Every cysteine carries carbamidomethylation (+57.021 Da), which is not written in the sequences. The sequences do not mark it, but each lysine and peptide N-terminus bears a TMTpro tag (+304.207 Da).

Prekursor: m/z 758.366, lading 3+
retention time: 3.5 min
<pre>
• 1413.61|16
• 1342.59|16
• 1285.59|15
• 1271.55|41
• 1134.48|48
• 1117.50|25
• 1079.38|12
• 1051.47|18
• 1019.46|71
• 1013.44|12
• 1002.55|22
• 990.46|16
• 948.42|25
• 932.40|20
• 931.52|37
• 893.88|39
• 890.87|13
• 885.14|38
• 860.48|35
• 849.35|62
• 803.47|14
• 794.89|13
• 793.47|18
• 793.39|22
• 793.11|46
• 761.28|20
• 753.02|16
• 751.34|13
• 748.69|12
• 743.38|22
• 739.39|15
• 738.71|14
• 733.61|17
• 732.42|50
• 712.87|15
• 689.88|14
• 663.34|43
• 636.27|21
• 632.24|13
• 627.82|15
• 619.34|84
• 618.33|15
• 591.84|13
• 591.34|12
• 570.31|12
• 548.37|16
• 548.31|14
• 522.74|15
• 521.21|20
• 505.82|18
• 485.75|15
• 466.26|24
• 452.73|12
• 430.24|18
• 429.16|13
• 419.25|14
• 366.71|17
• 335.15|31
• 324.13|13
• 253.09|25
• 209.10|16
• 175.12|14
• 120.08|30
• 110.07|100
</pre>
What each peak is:
m/z 110.07: imm. H
m/z 175.12: y1
m/z 209.10: int. AH
m/z 253.09: int. HD
m/z 324.13: int. AHD
m/z 335.15: y2
m/z 419.25: b1
m/z 521.21: y4
m/z 548.31: b2
m/z 570.31: b8++
m/z 591.34: a3
m/z 619.34: b3
m/z 627.82: b9++
m/z 632.24: y5-H2O
m/z 636.27: y11++
m/z 663.34: b10++
m/z 712.87: b11++
m/z 732.42: b4
m/z 739.39: b12-H2O++
m/z 761.28: y6-NH3
m/z 849.35: y7
m/z 860.48: b5
m/z 931.52: b6
m/z 948.42: y8
m/z 1002.55: b7
m/z 1019.46: y9
m/z 1134.48: y10
m/z 1271.55: y11
m/z 1342.59: y12
m/z 1413.61: y13
Peptide: NEAIQAAHDAVAQEGQ[+0.9840]CR - 95%
Modified residues: deamidation on Q16
Formula: C86[13C]7H150N28[15N]2O34S
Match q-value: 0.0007
Neutral mass: 2272.076 Da

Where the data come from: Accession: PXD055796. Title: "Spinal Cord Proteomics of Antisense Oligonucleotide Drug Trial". Species of origin: Homo sapiens. Experimental condition: run type: fraction series; material: spinal cord tissue; extract: high-pH reversed-phase peptide fraction; fraction: 43. The digesting enzyme was trypsin. For these measurements the instrument was Orbitrap Astral and fragmentation was done by HCD.